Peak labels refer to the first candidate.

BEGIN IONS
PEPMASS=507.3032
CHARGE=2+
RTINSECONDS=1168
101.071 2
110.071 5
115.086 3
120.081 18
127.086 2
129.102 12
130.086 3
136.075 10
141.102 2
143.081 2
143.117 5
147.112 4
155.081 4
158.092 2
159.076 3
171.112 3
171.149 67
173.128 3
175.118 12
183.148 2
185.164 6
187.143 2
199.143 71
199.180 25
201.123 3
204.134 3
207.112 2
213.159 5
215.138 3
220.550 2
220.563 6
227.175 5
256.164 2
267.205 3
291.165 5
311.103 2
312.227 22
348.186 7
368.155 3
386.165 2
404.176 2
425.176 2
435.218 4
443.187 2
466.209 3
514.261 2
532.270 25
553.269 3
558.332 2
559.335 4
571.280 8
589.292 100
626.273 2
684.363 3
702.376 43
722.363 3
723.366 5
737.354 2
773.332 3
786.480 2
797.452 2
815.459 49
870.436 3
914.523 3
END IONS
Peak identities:
y1 +K 147.112
y2 +G 204.134
y3 +S 291.165
y4 +G 348.186
y5 +S 435.218
y6 +P 532.270
y7 +G 589.292
y8 +I 702.376
y9 +L 815.459
y10 +V 914.523
b2 +VV 199.143
b3 +L 312.227
y1-H2O 129.102
y1-NH3 130.086
y6-H2O 514.261
y7-H2O 571.280
y8-H2O 684.363
y9-H2O 797.452
a2 171.149
internal GP-CO 127.086
internal IG-CO 143.117
internal GP 155.081
internal IG 171.112
internal VL-CO 185.164
internal LI-CO 199.180
internal VL 213.159
internal LI 227.175
internal PSGSG 386.165
First choice: VVLIGPSGSGK (toss-up); else VVIIGPSGSGK (toss-up)
Precursor neutral mass: 1012.592 Da

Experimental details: The sample: organism: Homo sapiens; material: ancient dental calculus; protein fraction: insoluble (GuHCl). Digestion enzyme: trypsin.